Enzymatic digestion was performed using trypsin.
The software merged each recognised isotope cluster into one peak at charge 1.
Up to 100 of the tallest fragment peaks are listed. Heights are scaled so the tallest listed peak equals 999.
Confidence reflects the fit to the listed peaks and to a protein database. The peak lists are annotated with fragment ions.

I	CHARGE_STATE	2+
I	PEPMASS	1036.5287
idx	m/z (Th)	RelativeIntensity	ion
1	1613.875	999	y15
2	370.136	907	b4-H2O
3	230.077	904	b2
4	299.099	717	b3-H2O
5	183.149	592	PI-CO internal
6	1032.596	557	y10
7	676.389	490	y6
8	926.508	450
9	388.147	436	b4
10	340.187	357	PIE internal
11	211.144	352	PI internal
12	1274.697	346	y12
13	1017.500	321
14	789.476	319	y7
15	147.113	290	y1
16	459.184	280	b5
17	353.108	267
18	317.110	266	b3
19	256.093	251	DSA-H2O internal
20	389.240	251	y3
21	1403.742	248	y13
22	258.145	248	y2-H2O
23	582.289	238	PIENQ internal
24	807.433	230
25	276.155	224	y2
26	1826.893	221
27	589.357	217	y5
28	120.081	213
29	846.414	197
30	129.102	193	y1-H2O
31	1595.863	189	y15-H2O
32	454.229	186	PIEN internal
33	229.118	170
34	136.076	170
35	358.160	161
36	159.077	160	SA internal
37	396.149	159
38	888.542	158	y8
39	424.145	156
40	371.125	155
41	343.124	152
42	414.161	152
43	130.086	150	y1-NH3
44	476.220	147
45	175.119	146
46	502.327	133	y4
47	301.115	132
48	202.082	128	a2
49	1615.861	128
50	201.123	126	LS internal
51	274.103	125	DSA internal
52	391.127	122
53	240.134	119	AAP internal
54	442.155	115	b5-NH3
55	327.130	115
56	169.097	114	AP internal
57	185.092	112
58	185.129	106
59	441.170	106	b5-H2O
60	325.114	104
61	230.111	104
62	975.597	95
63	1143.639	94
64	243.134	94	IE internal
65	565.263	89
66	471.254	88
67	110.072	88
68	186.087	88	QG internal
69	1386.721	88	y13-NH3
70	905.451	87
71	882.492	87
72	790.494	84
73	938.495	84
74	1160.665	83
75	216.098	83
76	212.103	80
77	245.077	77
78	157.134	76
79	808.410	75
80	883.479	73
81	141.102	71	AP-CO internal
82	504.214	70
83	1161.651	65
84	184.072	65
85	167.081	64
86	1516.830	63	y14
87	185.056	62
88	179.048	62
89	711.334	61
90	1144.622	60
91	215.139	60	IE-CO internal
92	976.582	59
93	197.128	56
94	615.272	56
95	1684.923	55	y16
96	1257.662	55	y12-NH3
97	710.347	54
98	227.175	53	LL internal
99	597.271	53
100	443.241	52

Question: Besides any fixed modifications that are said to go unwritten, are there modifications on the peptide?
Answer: No reportable modification.

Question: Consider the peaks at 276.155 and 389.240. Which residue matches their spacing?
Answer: The step is 113.085; leucine or isoleucine (L/I) has residue mass 113.084 and matches it.

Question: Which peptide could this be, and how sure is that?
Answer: NDSAAPIENQGSVLSSLLEK (confident)

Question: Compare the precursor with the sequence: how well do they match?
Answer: Theory gives m/z 1036.5289; the error is then -0.2 ppm.